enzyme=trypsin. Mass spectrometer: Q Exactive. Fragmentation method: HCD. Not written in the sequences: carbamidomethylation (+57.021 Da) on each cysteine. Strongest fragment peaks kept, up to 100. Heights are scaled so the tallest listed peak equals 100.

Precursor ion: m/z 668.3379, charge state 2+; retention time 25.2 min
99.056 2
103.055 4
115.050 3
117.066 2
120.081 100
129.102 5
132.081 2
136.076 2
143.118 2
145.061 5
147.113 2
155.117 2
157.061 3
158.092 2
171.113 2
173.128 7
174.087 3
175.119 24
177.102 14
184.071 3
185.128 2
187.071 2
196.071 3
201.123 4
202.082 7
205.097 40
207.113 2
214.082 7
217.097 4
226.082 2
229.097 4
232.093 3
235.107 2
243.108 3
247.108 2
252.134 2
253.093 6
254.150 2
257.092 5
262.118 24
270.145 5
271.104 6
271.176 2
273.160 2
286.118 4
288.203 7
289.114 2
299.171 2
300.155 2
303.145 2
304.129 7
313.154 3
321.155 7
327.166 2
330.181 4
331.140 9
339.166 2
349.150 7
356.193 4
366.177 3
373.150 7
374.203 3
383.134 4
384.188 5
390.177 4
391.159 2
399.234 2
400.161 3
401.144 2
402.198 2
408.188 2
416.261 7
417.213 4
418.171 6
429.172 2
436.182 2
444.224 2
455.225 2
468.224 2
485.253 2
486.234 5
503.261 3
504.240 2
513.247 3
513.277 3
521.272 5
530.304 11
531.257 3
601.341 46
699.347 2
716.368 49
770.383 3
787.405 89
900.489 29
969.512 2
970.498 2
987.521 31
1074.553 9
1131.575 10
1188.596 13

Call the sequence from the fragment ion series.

The precursor m/z of 668.3379 at charge 2+ translates to a neutral mass of 1334.661 Da.

y series read C-terminus first; origin at water plus a proton (19.018):
y1 175.119: +156.101 = R
y2 288.203: +113.084 = L/I
y3 416.261: +128.058 = Q
y4 530.304: +114.043 = N
y5 601.341: +71.037 = A
y6 716.368: +115.027 = D
y7 787.405: +71.037 = A
y8 900.489: +113.084 = L/I
y9 987.521: +87.032 = S
y10 1074.553: +87.032 = S
y11 1131.575: +57.022 = G
y12 1188.596: +57.021 = G
Step from the last y ion to MH+: 147.07 = F

b ladder as read from the N-terminus, with a proton (1.007) as the base:
b2 205.097: +204.090 = maybe F + G; order not shown
b3 262.118: +57.021 = G
b4 349.150: +87.032 = S
b5 436.182: +87.032 = S

The assignment is FGGSSLADANQIR, and calculation gives its mass as 1334.658 Da. The steps do not tell L from I, so the letters chosen there are not shown by the ladders.

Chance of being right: 99%
Fragment assignments: 115.050 [GG internal], 117.066 [GS-CO internal], 120.081 [imm. F], 145.061 [GS internal], 158.092 [y1-NH3], 173.128 [SL-CO internal], 175.119 [y1], 177.102 [a2], 184.071 [GGS-H2O internal], 185.128 [LA internal], 187.071 [AD internal], 201.123 [SL internal], 202.082 [GGS internal], 205.097 [b2], 214.082 [GSS-H2O internal], 232.093 [GSS internal], 243.108 [NQ internal], 262.118 [b3], 271.176 [y2-NH3], 288.203 [y2], 289.114 [GGSS internal], 300.155 [LAD internal], 321.155 [a4], 331.140 [b4-H2O], 349.150 [b4], 356.193 [NQI internal], 399.234 [y3-NH3], 408.188 [a5], 416.261 [y3], 418.171 [b5-H2O], 429.172 [DANQ internal], 436.182 [b5], 513.277 [y4-NH3], 530.304 [y4], 531.257 [b6-H2O], 601.341 [y5], 699.347 [y6-NH3], 716.368 [y6], 770.383 [y7-NH3], 787.405 [y7], 900.489 [y8], 969.512 [y9-H2O], 970.498 [y9-NH3], 987.521 [y9], 1074.553 [y10], 1131.575 [y11], 1188.596 [y12]